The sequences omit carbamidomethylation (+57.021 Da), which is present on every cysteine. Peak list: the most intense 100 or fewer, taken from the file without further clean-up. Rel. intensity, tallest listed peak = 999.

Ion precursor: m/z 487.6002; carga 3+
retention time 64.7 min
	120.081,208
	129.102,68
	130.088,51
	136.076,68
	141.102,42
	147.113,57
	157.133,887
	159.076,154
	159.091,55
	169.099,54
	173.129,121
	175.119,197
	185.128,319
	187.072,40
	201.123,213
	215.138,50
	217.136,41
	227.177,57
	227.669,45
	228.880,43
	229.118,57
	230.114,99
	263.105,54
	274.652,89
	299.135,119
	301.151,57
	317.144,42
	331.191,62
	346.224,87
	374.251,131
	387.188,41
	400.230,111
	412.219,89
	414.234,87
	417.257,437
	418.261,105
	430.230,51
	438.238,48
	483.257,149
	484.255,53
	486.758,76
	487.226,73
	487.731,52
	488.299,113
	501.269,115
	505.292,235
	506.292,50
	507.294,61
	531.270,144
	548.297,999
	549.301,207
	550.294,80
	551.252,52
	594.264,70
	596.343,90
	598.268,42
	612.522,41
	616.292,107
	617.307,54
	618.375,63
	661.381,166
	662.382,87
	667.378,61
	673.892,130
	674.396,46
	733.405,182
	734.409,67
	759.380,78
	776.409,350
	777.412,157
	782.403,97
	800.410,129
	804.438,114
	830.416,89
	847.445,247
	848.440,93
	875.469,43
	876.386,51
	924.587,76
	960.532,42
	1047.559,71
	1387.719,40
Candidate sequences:
#1 AITGASLADIMAK(carb)R: 90%
Chemical formula: C61H109N19O20S
Share of listed intensity explained: 65%
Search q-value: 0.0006
From protein: Large ribosomal subunit protein eL24 (RPL24, P83731)
Position in protein: 81-94
Taxon: Homo sapiens
Neutral mass: 1459.779 Da
Fragment matches:
157.13  a2
159.08  int TG
173.13  int SL-CO
175.12  y1
185.13  b2
187.07  int AD
201.12  int SL
215.14  int IT
229.12  int DI
230.11  int TGA
274.65  y4++
317.14  int TGAS
331.19  y5++
387.19  int SLAD
400.23  y3-NH3
414.23  b5
417.26  y3
418.26  y3 M+1
483.26  b6-H2O
501.27  b6
531.27  y4-NH3
548.30  y4
549.30  y4 M+1
596.34  b7-H2O
661.38  y5
662.38  y5 M+1
667.38  b8-H2O
759.38  y6-NH3
776.41  y6
777.41  y6 M+1
782.40  b9-H2O
800.41  b9
830.42  y7-NH3
847.45  y7
960.53  y8
1047.56  y9

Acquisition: Species sampled: Homo sapiens. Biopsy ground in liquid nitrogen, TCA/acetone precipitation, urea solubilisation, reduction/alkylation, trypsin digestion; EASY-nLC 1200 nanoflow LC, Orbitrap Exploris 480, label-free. Proteins were proteolysed with trypsin. Instrument used: Orbitrap Exploris 480. Fragmentation used: HCD.